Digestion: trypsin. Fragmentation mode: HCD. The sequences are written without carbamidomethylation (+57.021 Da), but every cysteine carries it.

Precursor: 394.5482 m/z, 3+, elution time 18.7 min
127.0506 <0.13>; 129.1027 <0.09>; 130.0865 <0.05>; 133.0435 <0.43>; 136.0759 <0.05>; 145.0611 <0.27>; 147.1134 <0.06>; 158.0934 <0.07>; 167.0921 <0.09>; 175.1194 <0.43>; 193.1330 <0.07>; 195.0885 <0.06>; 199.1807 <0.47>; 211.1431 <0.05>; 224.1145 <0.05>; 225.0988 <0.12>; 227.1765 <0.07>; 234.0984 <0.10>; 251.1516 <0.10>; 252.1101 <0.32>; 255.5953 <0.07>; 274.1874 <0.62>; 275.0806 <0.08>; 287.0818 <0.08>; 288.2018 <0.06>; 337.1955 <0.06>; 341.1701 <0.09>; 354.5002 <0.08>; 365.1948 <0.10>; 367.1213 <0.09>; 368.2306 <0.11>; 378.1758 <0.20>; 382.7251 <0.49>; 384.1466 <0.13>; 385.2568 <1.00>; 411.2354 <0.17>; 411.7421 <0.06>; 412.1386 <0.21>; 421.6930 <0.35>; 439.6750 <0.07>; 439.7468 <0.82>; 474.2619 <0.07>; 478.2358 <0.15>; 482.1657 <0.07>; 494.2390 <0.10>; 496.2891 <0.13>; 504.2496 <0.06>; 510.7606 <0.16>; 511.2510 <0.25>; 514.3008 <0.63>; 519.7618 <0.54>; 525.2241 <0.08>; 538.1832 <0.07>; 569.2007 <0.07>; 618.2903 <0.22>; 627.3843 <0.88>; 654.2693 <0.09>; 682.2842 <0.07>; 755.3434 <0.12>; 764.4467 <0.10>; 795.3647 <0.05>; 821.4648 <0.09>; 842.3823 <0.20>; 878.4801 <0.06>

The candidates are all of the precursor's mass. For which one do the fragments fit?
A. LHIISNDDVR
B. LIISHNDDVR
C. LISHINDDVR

LIISHNDDVR, option B. Counting the matched b and y ions gives 5 for A, 10 for B and 6 for C.

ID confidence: 0.99
Fragment assignments:
y_1 +R	175.12
y_2 +V	274.19
y_4 +DD	504.25
y_5 +N	618.29
y_6 +H	755.34
y_6++	378.18
y_7 +S	842.38
y_7++	421.69
y_8++ +I	478.24
b_2 +LI	227.18
y_1-NH3	158.09
a_2	199.18
int. HNDD	482.17
Likely interfering peptide: GSCGGHLEPLR, charge 3, m/z 394.86; its peaks: b_2 145.06, y_2 288.20, y_3 385.26, y_4 514.30, y_5 627.38, y_6 764.45, y_7 821.46